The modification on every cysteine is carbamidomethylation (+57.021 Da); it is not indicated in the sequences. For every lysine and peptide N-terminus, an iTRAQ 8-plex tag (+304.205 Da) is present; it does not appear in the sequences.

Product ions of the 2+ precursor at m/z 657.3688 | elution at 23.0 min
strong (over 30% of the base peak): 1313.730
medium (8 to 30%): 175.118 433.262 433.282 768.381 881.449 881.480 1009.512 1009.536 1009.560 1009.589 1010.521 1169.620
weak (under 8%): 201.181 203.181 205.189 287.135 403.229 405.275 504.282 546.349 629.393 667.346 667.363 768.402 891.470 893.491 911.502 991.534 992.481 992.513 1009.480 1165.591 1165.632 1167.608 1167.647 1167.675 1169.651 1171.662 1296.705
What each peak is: y1+ +R = 175.118, y3+ +VE = 403.229, y4+ +T = 504.282, y5+ +Y = 667.346, y6+ +T = 768.381, y7+ +L = 881.480, b2+ +QL = 546.349, b5+ +TYT = 911.502, y2-NH3+ = 287.135, b3-H2O+ = 629.393, b5-H2O+ = 893.491, a1+ = 405.275, precursor+ = 1313.730
Ranked matches:
1) QLTYTVER (confidence 99%)
Mods: only the fixed ones
Elemental formula: C51[13C]7H96N15[15N]O18
Calculated mass: 1312.7294 Da
Precursor mass error: -4.8 ppm
Share of listed intensity explained: 45%
Backbone bonds with an ion: 6 of 7
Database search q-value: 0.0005
Protein's organism: Felis catus
Observed mass: 1312.723 Da
Order not shown by the fragments: V6-E7

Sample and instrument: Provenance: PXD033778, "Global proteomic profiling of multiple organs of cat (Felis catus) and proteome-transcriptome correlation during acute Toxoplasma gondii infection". The sample is from Felis catus. Sample conditions: time: 7 days post-infection. Proteins were digested with trypsin. These spectra were measured on TripleTOF 5600.